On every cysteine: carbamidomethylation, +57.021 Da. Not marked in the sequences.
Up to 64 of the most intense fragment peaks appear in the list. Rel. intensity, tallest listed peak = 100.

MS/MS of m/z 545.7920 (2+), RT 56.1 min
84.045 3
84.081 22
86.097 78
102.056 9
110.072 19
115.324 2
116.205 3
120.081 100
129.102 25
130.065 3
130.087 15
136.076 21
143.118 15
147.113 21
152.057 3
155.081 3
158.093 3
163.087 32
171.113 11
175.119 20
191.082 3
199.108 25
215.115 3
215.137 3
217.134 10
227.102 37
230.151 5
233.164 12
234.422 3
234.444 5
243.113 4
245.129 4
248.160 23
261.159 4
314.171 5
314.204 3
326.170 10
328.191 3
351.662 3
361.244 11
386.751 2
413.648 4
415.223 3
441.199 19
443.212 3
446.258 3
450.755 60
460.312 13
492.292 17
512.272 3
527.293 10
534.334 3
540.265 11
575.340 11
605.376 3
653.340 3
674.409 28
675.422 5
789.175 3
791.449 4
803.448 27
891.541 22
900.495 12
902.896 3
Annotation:
- 147.11: y1
- 248.16: y2
- 361.24: y3
- 460.31: y4
- 575.34: y5
- 674.41: y6
- 803.45: y7
- 900.50: y8
- 450.76: y8(2+)
- 191.08: b1
- 129.10: y1-H2O
- 130.09: y1-NH3
- 230.15: y2-H2O
- 163.09: a1
- 199.11: PE-CO internal
- 215.14: LT internal
- 227.10: PE internal
- 314.17: VDV internal
- 314.20: VLT internal
- 326.17: PEV internal
- 441.20: PEVD internal
- 443.21: EVDV internal
- 540.27: PEVDV internal
- 84.05: imm E-H2O
- 84.08: imm K-NH3
- 86.10: imm L/I
- 102.06: imm E
- 120.08: imm F
Top candidate: (+43.01)-FPEVDVLTK - 0.99
Mods: carbamylation on the N-terminus; Elemental formula: C50H79N11O16; Intensity explained: 72%; Bond coverage: 8 of 8; Protein match: Apolipoprotein B-100 (APOB, P04114); Protein positions: 3791-3799; Precursor neutral mass: 1089.569 Da; Residues the ladder does not order: none

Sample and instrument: The sample under study is from Homo sapiens. Experimental condition: material: lung tissue; clinical group: lung squamous cell carcinoma tumor; method: label-free LC-MS/MS, Q Exactive, basic reversed-phase fractionation; fraction: bRPLC fraction 04. Digestion of the proteins employed trypsin. The method of fragmentation was HCD.